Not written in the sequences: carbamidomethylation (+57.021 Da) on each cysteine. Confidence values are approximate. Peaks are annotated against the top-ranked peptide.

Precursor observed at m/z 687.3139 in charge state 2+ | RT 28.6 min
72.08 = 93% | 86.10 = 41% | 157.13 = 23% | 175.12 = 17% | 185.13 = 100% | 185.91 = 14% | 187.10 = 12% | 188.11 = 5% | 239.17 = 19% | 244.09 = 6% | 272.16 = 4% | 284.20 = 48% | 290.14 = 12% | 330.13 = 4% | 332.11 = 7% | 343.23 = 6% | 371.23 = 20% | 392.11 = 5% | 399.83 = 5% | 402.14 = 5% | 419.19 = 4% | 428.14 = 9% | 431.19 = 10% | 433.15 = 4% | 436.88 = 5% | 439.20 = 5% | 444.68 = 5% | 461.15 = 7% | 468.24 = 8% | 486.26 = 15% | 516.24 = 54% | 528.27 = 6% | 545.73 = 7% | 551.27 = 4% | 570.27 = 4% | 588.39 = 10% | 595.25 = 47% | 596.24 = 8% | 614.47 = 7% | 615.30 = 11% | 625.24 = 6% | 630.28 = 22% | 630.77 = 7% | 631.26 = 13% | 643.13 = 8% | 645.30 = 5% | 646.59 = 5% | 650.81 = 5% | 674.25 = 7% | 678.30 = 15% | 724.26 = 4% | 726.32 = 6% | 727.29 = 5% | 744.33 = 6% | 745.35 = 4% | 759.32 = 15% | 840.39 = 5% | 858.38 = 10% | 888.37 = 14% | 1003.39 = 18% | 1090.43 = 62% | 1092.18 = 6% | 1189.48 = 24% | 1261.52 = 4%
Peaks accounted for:
y1	175.12
y2	290.14
y3	419.19
y4	516.24
y5	630.28
y6	759.32
y7	888.37
y7^2	444.68
y8	1003.39
y9	1090.43
y10	1189.48
y10^2	595.25
y11^2	630.77
b2	185.13
b3	284.20
b4	371.23
b5	486.26
b6	615.30
b7	744.33
b8	858.38
b5-H2O	468.24
b7-H2O	726.32
b8-H2O	840.39
a2	157.13
a4	343.23
p-H2O^2	678.30
int. VS	187.10
int. EN	244.09
int. SDE	332.11
int. SDEE	461.15
immonium V	72.08
immonium L/I	86.10
Proposed sequence: LAVSDEENPEDR
Certainty: high
Mods: none
Formula: C55H88N16O25
Calculated mass: 1372.6107 Da
Matched intensity: 78%
Backbone bonds with an ion: 11 of 11
Source protein: succinate dehydrogenase (sdhA, I3R8D5)
Organism: Haloferax mediterranei

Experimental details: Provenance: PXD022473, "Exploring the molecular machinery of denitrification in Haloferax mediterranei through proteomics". The sample originates from Haloferax mediterranei ATCC 33500. Proteins were subjected to digestion with trypsin. Fragmented by CID.